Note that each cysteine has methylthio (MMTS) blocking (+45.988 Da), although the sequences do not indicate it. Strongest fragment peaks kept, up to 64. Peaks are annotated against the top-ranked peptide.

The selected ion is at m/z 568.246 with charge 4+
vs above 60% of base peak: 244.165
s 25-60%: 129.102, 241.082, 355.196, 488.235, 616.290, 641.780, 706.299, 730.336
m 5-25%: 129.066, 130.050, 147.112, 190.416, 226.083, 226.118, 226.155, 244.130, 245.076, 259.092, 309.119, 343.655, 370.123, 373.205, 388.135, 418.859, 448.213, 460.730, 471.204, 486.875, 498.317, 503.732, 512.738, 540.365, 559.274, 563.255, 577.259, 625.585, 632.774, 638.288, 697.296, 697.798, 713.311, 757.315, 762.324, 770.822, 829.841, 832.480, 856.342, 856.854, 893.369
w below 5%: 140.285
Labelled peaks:
129.066: int(GA)
129.102: y1-H2O
147.112: y1
226.118: b2-H2O
226.155: y2-H2O
241.082: int(EE-H2O)
244.130: b2
244.165: y2
245.076: int(DE)
259.092: int(EE)
355.196: y3-H2O
370.123: int(EEE-H2O)
373.205: y3
388.135: int(EEE)
448.213: b7 2+
471.204: b11 3+
488.235: y4
503.732: b8-H2O 2+
512.738: b8 2+
559.274: y5
577.259: b9 2+
616.290: y6
632.774: b10-H2O 2+
638.288: b5
641.780: b10 2+
697.296: b11-H2O 2+
697.798: b11-H2O 2+ isotope
706.299: b11 2+
713.311: y7-NH3
730.336: y7
770.822: b12 2+
Ranking: {"DKEQHKEEEEEENGADEPK": "near certain, 99%"}
Calculated mass: 2268.9618 Da
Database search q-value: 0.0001
Order not shown by the fragments: D1-K2, E3-H5, K6-E7

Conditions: Derived from Marchantia polymorpha. Proteins were proteolysed with trypsin. The mass spectrometer used was Orbitrap Exploris 480, with HCD as the fragmentation method.